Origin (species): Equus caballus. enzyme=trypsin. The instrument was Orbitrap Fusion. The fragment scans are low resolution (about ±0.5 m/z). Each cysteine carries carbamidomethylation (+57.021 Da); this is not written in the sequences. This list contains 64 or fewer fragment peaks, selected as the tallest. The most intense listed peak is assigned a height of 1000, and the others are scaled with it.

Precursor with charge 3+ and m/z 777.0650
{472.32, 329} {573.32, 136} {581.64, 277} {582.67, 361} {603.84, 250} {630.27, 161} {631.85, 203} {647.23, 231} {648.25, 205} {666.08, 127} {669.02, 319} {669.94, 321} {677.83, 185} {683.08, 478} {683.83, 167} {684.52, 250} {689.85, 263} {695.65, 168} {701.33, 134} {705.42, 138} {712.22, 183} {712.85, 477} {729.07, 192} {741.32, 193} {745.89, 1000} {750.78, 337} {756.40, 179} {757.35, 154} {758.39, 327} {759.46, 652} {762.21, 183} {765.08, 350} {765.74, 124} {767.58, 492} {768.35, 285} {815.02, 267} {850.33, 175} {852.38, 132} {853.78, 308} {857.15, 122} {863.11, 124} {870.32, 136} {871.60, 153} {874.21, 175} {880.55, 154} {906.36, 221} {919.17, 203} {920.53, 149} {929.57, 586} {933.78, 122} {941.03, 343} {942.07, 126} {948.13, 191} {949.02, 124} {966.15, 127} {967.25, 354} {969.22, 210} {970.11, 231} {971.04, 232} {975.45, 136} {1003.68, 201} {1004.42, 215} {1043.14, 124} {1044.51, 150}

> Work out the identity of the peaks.
472.32  y4
573.32  y5
630.27  y6
759.46  y7
975.45  y9
581.64  y10^2
631.85  y11^2
880.55  y15^2
677.83  b11^2
929.57  b16^2
669.02  b11-H2O^2

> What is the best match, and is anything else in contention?
LLQSQIQQQTWTDEGTPSIR (confidence 0.99)